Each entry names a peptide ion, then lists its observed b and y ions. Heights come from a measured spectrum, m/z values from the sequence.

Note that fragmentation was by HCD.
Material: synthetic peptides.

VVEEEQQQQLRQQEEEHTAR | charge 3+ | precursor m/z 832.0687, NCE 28
<pre>
199.144,"39" b2
328.187,"11" b3
457.229,"8" b4
484.263,"3" y4
586.272,"5" b5
613.305,"3" y5
642.308,"29" y10++
684.349,"5" b11++
698.850,"16" y11++
714.330,"3" b6
742.348,"5" y6
762.879,"16" y12++
826.909,"26" y13++
842.389,"5" b7
871.390,"8" y7
890.938,"26" y14++
954.967,"37" y15++
970.448,"3" b8
999.449,"3" y8
1019.488,"37" y16++
1084.010,"45" y17++
1127.508,"3" y9
1148.531,"100" y18++
1198.065,"8" y19++
</pre>

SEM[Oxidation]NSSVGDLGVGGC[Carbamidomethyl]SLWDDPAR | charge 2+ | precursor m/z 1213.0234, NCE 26
<pre>
175.119,"8" y1
343.209,"70" y3
458.236,"26" y4
478.160,"6" b4
565.192,"19" b5
573.263,"16" y5
751.293,"6" b7
759.342,"32" y6
923.341,"7" b9
959.458,"8" y8
1104.986,"5" y21++
1176.510,"23" y10
1233.532,"100" y11
1332.600,"22" y12
1389.622,"53" y13
1502.706,"28" y14
1617.733,"8" y15
1674.754,"67" y16
1773.823,"19" y17
1860.854,"8" y18
</pre>

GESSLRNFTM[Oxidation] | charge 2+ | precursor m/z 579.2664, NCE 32
<pre>
166.053,"100" y1
187.071,"55" b2
267.101,"50" y2
274.103,"8" b3
414.169,"3" y3
446.220,"4" b8++
486.234,"1" y8++
496.743,"1" b9++
630.321,"12" b6
684.313,"27" y5
744.363,"18" b7
797.397,"22" y6
884.429,"26" y7
891.432,"25" b8
971.461,"51" y8
992.480,"26" b9
</pre>

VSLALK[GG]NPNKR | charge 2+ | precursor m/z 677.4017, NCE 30
<pre>
175.119,"21" y1
187.108,"12" b2
300.192,"16" b3
303.214,"5" y2
371.229,"27" b4
417.257,"4" y3
435.749,"12" y6++
484.313,"7" b5
492.291,"30" y7++
514.310,"58" y4
527.809,"64" y8++
584.352,"75" y9++
627.867,"70" y10++
628.353,"100" y5
726.451,"10" b6
840.494,"11" b7
870.490,"92" y6
983.574,"68" y7
1054.612,"63" y8
1167.696,"11" y9
1254.728,"6" y10
</pre>